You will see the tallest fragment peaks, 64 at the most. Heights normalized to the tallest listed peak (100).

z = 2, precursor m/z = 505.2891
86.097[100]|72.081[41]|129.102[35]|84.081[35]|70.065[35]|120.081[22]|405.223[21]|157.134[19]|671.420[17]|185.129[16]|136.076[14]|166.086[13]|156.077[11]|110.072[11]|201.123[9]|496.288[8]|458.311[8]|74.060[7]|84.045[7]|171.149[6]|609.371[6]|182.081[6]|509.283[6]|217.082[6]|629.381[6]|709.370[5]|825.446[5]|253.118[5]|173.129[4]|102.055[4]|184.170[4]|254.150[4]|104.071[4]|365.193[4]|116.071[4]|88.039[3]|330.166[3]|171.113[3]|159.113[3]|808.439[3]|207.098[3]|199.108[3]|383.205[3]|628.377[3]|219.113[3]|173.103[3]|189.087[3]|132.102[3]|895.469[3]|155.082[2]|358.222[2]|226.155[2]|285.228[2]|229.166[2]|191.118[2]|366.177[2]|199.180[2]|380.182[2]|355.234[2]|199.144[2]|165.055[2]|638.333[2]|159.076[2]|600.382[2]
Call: LASELIQVH
Est. probability: 0.98
PTMs: none
Backbone bonds with an ion: 5 of 8
Order not shown by the fragments: L1-A2, S3-E4, Q7-V8
Interpreted peaks:
86.097[100] = L/I immonium|72.081[41] = V immonium|129.102[35] = ?|84.081[35] = ?|70.065[35] = ?|120.081[22] = ?|405.223[21] = ?|157.134[19] = a2|671.420[17] = ?|185.129[16] = b2|136.076[14] = ?|166.086[13] = ?|156.077[11] = y1|110.072[11] = H immonium|201.123[9] = ?|496.288[8] = y4|458.311[8] = ?|74.060[7] = ?|84.045[7] = E-H2O immonium|171.149[6] = ?|609.371[6] = y5|182.081[6] = ?|509.283[6] = ?|217.082[6] = ?|629.381[6] = ?|709.370[5] = ?|825.446[5] = y7|253.118[5] = ?|173.129[4] = ?|102.055[4] = E immonium|184.170[4] = ?|254.150[4] = b3-H2O|104.071[4] = ?|365.193[4] = y3-H2O|116.071[4] = ?|88.039[3] = ?|330.166[3] = int SEL|171.113[3] = ?|159.113[3] = ?|808.439[3] = ?|207.098[3] = ?|199.108[3] = ?|383.205[3] = y3|628.377[3] = ?|219.113[3] = ?|173.103[3] = ?|189.087[3] = ?|132.102[3] = ?|895.469[3] = ?|155.082[2] = ?|358.222[2] = ?|226.155[2] = ?|285.228[2] = ?|229.166[2] = ?|191.118[2] = ?|366.177[2] = y3-NH3|199.180[2] = ?|380.182[2] = ?|355.234[2] = int LIQ|199.144[2] = ?|165.055[2] = ?|638.333[2] = ?|159.076[2] = ?|600.382[2] = ?

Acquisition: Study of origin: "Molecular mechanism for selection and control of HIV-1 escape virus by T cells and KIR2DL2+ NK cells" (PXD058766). The study covers Homo sapiens and Human immunodeficiency virus 1. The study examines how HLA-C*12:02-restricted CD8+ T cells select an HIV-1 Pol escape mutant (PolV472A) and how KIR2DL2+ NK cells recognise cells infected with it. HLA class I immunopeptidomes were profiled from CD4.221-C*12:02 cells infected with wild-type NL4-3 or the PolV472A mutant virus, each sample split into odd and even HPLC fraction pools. The samples were not digested with a protease. Recorded on Q Exactive HF.